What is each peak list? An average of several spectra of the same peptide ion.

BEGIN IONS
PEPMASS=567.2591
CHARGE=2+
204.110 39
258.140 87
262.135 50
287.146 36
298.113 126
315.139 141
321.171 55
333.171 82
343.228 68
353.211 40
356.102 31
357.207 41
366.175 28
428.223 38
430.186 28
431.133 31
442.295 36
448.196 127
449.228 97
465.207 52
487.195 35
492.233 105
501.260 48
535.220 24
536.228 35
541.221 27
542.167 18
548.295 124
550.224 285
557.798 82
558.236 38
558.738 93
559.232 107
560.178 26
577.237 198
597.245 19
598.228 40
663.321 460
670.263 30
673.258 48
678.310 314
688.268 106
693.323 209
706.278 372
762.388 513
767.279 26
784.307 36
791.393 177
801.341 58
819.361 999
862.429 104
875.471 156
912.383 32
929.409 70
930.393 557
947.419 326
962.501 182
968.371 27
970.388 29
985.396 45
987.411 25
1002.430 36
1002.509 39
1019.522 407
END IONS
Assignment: WQLEEDADK, probability 99%
Elemental formula: C49H72N12O19
Calculated mass: 1132.5037 Da
Intensity explained: 46%
Bond coverage: 7 of 8
Stretches of unproven order: D8-K9
Annotated peaks: 262.135 (y2), 333.171 (y3), 448.196 (y4), 577.237 (y5), 706.278 (y6), 819.361 (y7), 947.419 (y8), 315.139 (b2), 428.223 (b3), 430.186 (y4-H2O), 559.232 (y5-H2O), 688.268 (y6-H2O), 929.409 (y8-H2O), 930.393 (y8-NH3), 465.207 (y8-H2O²⁺), 298.113 (b2-NH3), 784.307 (b6-NH3), 287.146 (a2), 558.738 (precursor-NH3²⁺), 431.133 (int EDAD), 487.195 (int LEED)

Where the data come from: organism=Zea mays. Ions fragmented via CID.